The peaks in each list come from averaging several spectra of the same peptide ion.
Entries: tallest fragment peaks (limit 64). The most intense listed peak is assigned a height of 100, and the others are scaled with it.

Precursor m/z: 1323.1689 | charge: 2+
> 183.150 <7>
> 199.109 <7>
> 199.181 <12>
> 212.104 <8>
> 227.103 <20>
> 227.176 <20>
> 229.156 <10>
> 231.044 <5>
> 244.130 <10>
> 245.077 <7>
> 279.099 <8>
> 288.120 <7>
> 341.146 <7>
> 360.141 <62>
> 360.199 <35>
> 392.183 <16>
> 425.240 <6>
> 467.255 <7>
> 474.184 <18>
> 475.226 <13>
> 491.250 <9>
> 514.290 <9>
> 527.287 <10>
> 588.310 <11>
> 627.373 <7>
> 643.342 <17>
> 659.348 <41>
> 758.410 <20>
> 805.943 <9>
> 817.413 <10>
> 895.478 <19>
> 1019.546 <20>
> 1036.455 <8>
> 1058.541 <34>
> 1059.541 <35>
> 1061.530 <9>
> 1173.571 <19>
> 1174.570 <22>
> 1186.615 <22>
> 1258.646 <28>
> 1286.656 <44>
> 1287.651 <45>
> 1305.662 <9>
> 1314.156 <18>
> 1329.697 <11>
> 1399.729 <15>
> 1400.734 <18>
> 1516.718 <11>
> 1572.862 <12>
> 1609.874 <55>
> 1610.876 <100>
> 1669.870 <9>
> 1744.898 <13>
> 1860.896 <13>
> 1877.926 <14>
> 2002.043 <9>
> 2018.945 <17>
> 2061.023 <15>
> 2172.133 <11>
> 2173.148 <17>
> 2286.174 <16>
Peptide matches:
  DYLVVATTRPETLLGDTGVAVNPED - 90%
Mods: none | Elemental formula: C115H185N29O42 | Explained intensity: 24% | Source protein: Valine--tRNA ligase (valS, P07118) | Location: 215-239 | Taxon: Escherichia coli | Order taken from the database: D1-Y2, V5-R9, P10-L14, G15-D16, T17-V19, A20-V21, P23-D25
Matched peaks:
y3 +PED	360.141
y4 +N	474.184
b2 +DY	279.099
b3 +L	392.183
b4 +V	491.250
b9	1019.546
b14	1572.862
b16 +GD	1744.898
b19 +TGV	2002.043
b21 +AV	2172.133
b22 +N	2286.174
y2-H2O	245.077
b6-H2O	643.342
b12-NH3	1329.697
parent-H2O 2+	1314.156
internal NPE	341.146
b21 isotope	2173.148

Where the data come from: Sample species: Escherichia coli. Fragmentation method: HCD.